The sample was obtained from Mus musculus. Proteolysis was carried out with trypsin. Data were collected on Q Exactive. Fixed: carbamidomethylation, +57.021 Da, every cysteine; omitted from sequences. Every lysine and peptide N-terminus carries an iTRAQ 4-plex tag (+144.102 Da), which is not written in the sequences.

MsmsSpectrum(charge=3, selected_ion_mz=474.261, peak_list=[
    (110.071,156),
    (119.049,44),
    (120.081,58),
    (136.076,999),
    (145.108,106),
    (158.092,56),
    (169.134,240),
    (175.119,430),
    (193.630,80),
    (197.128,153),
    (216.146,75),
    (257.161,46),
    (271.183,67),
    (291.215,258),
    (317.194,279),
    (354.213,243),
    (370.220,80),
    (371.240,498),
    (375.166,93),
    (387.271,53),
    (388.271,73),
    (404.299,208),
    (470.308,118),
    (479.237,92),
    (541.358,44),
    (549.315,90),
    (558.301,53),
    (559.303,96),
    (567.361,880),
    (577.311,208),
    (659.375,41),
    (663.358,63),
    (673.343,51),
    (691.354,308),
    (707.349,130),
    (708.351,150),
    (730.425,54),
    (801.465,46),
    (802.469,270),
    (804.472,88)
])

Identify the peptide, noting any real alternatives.
ATPYNYPVPVR [0.99]

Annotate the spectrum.
136.08 imm Y | 567.36 y5 | 371.24 y3 | 175.12 y1 | 691.35 b5 | 317.19 b2 | 354.21 y3-NH3 | 169.13 PV-CO internal | 577.31 b4 | 197.13 PV internal | 470.31 y4 | 145.11 cleaved tag | 559.30 b4-H2O | 375.17 PYN internal | 549.32 a4 | 216.15 b1 | 663.36 a5 | 158.09 y1-NH3 | 730.43 y6 | 673.34 b5-H2O | 257.16 y2-NH3

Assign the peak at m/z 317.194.
The peak at m/z 317.194 is assigned to b2, which represents the first 2 residues (AT), charge 1+.

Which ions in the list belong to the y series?
y1, y3, y4, y5 and y6.

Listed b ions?
b1, b2, b4 and b5.

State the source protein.
NADH dehydrogenase [ubiquinone] 1 alpha subcomplex subunit 3 (Ndufa3, Q9CQ91), residues 48 to 58.